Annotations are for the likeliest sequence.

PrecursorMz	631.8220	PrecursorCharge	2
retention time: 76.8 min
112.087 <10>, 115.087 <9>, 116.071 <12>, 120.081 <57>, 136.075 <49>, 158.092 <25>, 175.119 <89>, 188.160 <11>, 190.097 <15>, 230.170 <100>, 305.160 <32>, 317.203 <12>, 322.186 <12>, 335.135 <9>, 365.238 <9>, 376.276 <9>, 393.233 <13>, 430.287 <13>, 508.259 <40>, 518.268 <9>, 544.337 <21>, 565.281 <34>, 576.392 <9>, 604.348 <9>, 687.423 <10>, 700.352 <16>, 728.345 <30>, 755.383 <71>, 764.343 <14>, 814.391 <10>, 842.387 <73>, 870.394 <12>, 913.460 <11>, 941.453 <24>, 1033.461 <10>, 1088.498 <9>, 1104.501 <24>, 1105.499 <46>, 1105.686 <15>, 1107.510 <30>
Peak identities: immonium R-NH3 (112.087) | immonium F (120.081) | immonium Y (136.075) | y1-NH3+ (158.092) | y1+ (175.119) | cleaved tag (230.170) | y2-NH3+ (305.160) | y2+ (322.186) | int. GYN (335.135) | a1+ (365.238) | b1+ (393.233) | b2+ (508.259) | y4-NH3+ (518.268) | b3+ (565.281) | a4+ (700.352) | b4+ (728.345) | y6+ (755.383) | a5+ (814.391) | b5+ (842.387) | a6+ (913.460) | b6+ (941.453)
Top candidate: (+229.16)-YDGYNVFR (99%)
PTMs: a TMT 6/10/11-plex tag on the N-terminus; Precursor error: +0.0 ppm; Explained intensity: 72%; Cleavages seen: 7 of 7; Specificity: one end was not made by the enzyme

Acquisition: Sample: Equus caballus. Sample conditions: material: saliva; mixed conditions: acute abdominal disease and healthy horses with pooled internal standard. Protease for the digest: trypsin. The instrument in this experiment was Q Exactive Plus.